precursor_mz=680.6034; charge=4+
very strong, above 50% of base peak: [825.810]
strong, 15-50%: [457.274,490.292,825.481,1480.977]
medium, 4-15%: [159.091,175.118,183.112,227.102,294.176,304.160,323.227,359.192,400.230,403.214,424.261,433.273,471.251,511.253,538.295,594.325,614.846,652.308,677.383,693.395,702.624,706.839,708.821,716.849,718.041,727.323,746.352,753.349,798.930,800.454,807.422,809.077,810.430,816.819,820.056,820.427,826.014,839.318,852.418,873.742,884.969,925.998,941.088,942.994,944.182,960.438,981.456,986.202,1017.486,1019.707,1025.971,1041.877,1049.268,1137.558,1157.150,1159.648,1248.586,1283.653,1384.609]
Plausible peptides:
- (+304.21)-QGPVNLLSDPEQGVEVTGQYER	very strong
Mods: a TMTpro tag on the N-terminus
Chemical formula: C111[13C]7H188N30[15N]2O41
Monoisotopic mass: 2718.3785 Da
Intensity explained: 22%
Bonds covered: 12 of 21
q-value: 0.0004
Source protein: Inter-alpha-trypsin inhibitor heavy chain H4 (ITIH4, Q14624)
Position in protein: 754-775
Measured neutral mass: 2718.384 Da
Identified fragments: 175.118 y1; 304.160 y2; 652.308 y5; 753.349 y6; 852.418 y7; 981.456 y8; 1137.558 y10; 746.352 y13^2; 1017.486 y18^2; 433.273 b1; 490.292 b2; 800.454 b5; 1248.586 y11-NH3

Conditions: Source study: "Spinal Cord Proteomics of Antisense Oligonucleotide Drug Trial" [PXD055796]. Taxon: Homo sapiens. Sample conditions: run type: fraction series; material: spinal cord tissue; extract: high-pH reversed-phase peptide fraction; fraction: 58. Proteins were proteolysed with trypsin. Instrument and fragmentation method: Orbitrap Astral, HCD.